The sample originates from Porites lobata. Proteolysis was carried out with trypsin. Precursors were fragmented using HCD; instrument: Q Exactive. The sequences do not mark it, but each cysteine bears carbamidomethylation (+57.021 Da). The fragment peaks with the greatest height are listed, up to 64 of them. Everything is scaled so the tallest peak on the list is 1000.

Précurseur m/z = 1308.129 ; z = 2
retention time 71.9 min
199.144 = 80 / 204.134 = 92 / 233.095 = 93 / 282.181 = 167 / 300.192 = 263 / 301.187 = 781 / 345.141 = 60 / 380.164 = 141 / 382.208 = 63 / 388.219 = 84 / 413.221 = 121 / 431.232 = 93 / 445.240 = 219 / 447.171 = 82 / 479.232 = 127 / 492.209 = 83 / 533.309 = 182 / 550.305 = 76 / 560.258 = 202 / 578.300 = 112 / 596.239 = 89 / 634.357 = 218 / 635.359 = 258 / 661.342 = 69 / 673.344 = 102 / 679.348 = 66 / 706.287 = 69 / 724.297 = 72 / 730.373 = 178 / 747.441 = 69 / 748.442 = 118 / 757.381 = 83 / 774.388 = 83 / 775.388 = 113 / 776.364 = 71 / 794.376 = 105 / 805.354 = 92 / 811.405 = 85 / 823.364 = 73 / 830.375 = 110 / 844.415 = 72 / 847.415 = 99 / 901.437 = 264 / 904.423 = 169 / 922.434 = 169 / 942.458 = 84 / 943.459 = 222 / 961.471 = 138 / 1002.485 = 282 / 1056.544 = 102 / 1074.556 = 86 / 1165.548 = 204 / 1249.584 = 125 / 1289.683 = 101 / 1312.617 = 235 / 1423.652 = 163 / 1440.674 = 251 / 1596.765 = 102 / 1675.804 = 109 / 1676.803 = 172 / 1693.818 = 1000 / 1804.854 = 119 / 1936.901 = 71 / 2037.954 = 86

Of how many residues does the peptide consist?
A total of 25 residues.

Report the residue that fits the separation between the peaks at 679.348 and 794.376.
The separation is 115.028, consistent with aspartate (D) at residue mass 115.027.

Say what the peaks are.
y17 (1693.818), y3 (301.187), y11 (1002.485), y10 (901.437), b3 (300.192), y14 (1440.674), y13 (1312.617), y5 (445.240), y12 (1165.548), y8 (730.373), y17-NH3 (1676.803), b8 (922.434), b8-H2O (904.423), b3-H2O (282.181), y14-NH3 (1423.652), int TMF (380.164), int VTMF (479.232), y24-H2O 2+ (1249.584), b4-H2O (413.221), y18-NH3 (1804.854), b5 (578.300), y17-H2O (1675.804), b7 (794.376), y16 (1596.765), y17 2+ (847.415), b4 (431.232), int TM (233.095), y2 (204.134), y20 (2037.954), y4 (388.219), int FTDQ (492.209), b2 (199.144), a5 (550.305), y9 (844.415), y19 (1936.901), b7-H2O (776.364), b6-H2O (661.342), b6 (679.348), int QPGV (382.208), int TDQ (345.141)

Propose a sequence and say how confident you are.
VVTMFTDQPGVQFYTGNGLDGSPGK
Match probability: 99%

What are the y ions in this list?
y2, y3, y4, y5, y8, y9, y10, y11, y12, y13, y14, y16, y17, y19 and y20.

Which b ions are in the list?
b2, b3, b4, b5, b6, b7 and b8.

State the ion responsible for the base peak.
That's y17 at m/z 1693.818, in other words the last 17 residues (PGVQFYTGNGLDGSPGK), charge 1+.

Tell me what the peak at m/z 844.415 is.
m/z 844.415 is assigned as y9, that is, the last 9 residues (NGLDGSPGK), charge 1+.